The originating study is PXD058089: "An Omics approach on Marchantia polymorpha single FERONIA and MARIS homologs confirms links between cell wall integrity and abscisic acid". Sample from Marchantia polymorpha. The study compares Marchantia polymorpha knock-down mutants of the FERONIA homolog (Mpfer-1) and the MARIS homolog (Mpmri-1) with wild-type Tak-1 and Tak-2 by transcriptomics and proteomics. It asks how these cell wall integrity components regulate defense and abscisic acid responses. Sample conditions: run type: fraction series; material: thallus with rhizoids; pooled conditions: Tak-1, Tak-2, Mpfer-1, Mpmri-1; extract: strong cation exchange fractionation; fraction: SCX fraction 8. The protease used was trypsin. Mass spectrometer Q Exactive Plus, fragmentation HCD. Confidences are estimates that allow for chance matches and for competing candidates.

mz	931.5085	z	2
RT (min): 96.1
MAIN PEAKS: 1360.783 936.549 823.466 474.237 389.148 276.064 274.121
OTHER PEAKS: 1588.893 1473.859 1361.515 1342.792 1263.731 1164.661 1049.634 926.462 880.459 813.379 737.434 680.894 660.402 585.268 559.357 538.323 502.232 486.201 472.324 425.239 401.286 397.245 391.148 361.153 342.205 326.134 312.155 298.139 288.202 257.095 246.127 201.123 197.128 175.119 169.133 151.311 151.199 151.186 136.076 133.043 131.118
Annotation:
133.043 imm. C(cam)
136.076 imm. Y
169.133 internal PV-CO
175.119 y1
197.128 internal PV
246.127 a2
274.121 b2
276.064 internal C(cam)D
288.202 y2
312.155 internal PVD
361.153 a3
389.148 b3
401.286 y3
425.239 internal DIPV
472.324 y4
474.237 a4
486.201 internal C(cam)DIP
502.232 b4
538.323 internal PVDII
559.357 y5
660.402 y6
680.894 y12²⁺
737.434 y13²⁺
813.379 b7
823.466 y7
926.462 b8
936.549 y8
1049.634 y9
1164.661 y10
1263.731 y11
1360.783 y12
1473.859 y13
1588.893 y14
Proposed sequence: IC(cam)DIPVDIIYTSALIR
Est. probability: 99%
Modifications: carbamidomethylation on C2 | Calculated mass: 1861.0019 Da | Explained intensity: 90% | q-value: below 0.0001 | Protein: phosphoglycerate mutase (2,3-diphosphoglycerate-dependent) (AXG93_4170s1030, A0A176VMV5) | Protein positions: 134-149 | Species: Marchantia polymorpha | Observed mass: 1861.002 Da | Stretches of unproven order: I1-C2